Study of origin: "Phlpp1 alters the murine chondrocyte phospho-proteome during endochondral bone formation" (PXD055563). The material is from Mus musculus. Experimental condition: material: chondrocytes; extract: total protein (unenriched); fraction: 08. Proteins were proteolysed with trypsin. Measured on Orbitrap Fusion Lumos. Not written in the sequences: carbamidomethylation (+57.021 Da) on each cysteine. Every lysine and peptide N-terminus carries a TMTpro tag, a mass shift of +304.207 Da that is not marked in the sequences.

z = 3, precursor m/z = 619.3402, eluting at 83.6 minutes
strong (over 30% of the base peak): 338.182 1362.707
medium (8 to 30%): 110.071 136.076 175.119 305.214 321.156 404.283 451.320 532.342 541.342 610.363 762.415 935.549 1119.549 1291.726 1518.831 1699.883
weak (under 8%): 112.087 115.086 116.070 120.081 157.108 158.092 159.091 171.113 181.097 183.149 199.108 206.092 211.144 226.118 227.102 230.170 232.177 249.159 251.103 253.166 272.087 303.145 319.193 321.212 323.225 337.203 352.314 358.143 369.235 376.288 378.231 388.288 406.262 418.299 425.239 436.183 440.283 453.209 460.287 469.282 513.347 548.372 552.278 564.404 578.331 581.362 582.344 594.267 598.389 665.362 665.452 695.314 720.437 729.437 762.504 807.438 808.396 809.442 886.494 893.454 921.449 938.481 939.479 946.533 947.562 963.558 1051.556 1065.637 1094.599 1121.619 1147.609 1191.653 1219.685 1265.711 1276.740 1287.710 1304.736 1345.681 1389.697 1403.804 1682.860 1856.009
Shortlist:
1. YIRPEMPIVDYR [confident, 99%]
Modifications: only the fixed ones; Molecular formula: C79[13C]7H135N19[15N]2O22S; Share of listed intensity explained: 44%; Bond coverage: 9 of 11; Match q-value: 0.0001; Protein match: Apoptosis-enhancing nuclease (Aen, Q9CZI9); Residues: 145-156; Protein's organism: Mus musculus; Order not shown by the fragments: Y1-I2, P4-E5
Identified fragments:
  338.182 y2
  175.119 y1
  136.076 Imm-Y
  1119.549 y9
  1518.831 b10
  321.156 y2-17
  762.415 y6
  305.214 intact tag
  963.558 b5
  1276.740 a8
  720.437 b3-17
  1094.599 b6
  893.454 y7
  158.092 y1-17
  1304.736 b8
  1856.009 parent
  425.239 internal PIVD
  1191.653 b7
  946.533 b5-17
  1287.710 b8-17
  112.087 Imm-R-17
  358.143 internal PEM
  440.283 a1
  581.362 b2
  665.362 y5
  369.235 b3^2
  436.183 y3-17
  453.209 y3
  552.278 y4
  1403.804 b9
  157.108 y1-18
Probably co-isolated: LNPQEYLTSTACR (3+, m/z 619.65): b2 532.342, y5 594.267, y6 695.314, y7 808.396, b5 886.494